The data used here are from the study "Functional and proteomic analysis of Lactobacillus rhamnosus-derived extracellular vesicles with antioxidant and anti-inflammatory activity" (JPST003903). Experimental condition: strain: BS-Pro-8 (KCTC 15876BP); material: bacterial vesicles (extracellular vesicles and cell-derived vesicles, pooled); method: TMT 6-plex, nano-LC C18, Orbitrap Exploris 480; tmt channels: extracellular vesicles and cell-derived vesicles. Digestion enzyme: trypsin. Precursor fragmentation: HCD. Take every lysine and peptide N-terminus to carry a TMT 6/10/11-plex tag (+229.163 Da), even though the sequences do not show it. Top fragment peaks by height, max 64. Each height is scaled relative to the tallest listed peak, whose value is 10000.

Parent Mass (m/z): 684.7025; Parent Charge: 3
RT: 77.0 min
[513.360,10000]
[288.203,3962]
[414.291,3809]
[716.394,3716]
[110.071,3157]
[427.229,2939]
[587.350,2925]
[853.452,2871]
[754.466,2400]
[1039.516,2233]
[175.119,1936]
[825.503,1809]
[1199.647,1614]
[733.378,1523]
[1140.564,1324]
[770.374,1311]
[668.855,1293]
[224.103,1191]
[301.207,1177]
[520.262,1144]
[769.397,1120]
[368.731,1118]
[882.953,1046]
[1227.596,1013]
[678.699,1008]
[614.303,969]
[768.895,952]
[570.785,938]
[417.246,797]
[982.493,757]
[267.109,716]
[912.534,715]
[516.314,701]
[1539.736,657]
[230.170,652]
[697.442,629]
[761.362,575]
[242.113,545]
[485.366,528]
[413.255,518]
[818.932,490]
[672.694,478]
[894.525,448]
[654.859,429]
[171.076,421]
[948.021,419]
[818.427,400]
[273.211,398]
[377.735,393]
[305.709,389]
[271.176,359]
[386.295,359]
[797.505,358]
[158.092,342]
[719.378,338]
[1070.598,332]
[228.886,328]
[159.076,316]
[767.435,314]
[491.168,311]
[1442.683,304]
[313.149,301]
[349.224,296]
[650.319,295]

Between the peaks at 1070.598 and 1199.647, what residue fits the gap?
The gap comes to 129.049. The residue that fits is glutamate (E), residue mass 129.043.

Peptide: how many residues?
It contains 18 residues.

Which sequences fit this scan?
ALVPSGASTGEHEAVELR (near certain, 99%)

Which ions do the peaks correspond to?
  110.071 immonium H
  158.092 y1-NH3
  159.076 int AS
  175.119 y1
  224.103 int PSG-H2O
  230.170 tag ion
  242.113 int PSG
  267.109 int EH
  271.176 y2-NH3
  273.211 a1
  288.203 y2
  301.207 b1
  313.149 int PSGA
  386.295 a2
  414.291 b2
  417.246 y3
  427.229 y7++
  485.366 a3
  513.360 b3
  516.314 y4
  520.262 y9++
  570.785 y10++
  587.350 y5
  614.303 y11++
  668.855 b12++
  678.699 p-H2O+++
  697.442 b5
  716.394 y6
  733.378 b13++
  754.466 b6
  761.362 y15-H2O++
  768.895 b14++
  769.397 b14++ 13C
  770.374 y15++
  797.505 a7
  818.427 b15++
  818.932 b15++ 13C
  825.503 b7
  853.452 y7
  882.953 b16++
  894.525 b8-H2O
  912.534 b8
  982.493 y8
  1039.516 y9
  1070.598 b10
  1140.564 y10
  1199.647 b11
  1227.596 y11
  1442.683 y14
  1539.736 y15